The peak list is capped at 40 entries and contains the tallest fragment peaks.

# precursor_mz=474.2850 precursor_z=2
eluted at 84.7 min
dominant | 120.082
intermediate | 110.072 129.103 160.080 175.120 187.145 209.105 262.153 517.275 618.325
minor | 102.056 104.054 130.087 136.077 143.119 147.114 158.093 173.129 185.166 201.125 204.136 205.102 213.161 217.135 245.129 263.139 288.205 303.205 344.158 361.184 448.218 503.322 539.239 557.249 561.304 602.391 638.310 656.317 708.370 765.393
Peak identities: 147.114 y1 +K | 204.136 y2 +G | 303.205 y3 +V | 503.322 y5 +SL | 602.391 y6 +V | 129.103 y1-H2O | 130.087 y1-NH3 | 205.102 a2 | 104.054 imm(M)
Sequence: MTIVSLVGK (probable)
Share of listed intensity explained: 17%
Bond coverage: 5 of 8
Source protein: Aspartokinase (HOM3, A0A1D8PMB8)
Position in protein: 458-466
Species: Candida albicans

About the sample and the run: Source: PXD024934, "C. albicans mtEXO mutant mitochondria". Biological source: Candida albicans. Experimental condition: material: isolated mitochondria; extract: FASP trypsin digest. The proteins were cleaved with trypsin. For these measurements the instrument was LTQ Orbitrap Elite and fragmentation was done by HCD.